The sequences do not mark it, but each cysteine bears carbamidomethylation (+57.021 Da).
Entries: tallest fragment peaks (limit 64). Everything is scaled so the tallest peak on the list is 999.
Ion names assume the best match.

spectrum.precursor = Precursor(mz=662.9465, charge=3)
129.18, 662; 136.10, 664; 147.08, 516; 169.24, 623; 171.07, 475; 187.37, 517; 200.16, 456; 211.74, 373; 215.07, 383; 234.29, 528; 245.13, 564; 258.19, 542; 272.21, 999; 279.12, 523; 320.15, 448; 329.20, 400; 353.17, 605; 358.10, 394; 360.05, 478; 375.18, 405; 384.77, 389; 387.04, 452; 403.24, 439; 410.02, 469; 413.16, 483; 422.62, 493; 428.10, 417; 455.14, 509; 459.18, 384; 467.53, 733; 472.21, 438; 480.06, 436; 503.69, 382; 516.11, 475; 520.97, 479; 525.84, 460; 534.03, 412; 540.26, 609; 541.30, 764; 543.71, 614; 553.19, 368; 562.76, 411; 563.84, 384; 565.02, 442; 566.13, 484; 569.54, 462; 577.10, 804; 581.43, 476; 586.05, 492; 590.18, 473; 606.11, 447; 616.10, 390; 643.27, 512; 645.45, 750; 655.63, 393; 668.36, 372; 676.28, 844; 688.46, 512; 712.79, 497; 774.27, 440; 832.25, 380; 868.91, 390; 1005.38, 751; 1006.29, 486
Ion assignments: y(1) +K = 147.08; y(2) +S = 234.29; y(5) +DDI = 577.10; b(3) +AAD = 258.19; b(4) +E = 387.04
Candidate: AADELGIDVDS[Phospho]DEDDISK
Estimated probability: 85%
Other contenders: AADELGIDVDSDEDDIS[Phospho]K - 5%
Positional isomers that this scan does not fully resolve.
Modifications: phosphorylation on S11; Monoisotopic mass: 1985.7991 Da; Error: +9.4 ppm; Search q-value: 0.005; Protein: ATP-dependent RNA helicase MAK5 (MAK5, P38112); Residues: 668-685; Species: Saccharomyces cerevisiae; Order not shown by the fragments: A1-D3, L5-E13, D14-I16

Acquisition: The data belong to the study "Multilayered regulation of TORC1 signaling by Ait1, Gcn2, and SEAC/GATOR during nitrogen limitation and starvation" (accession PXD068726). The sample under study is from Saccharomyces cerevisiae. Digested with trypsin. Which instrument? Orbitrap Fusion Lumos. Fragment m/z values are accurate only to about 0.5.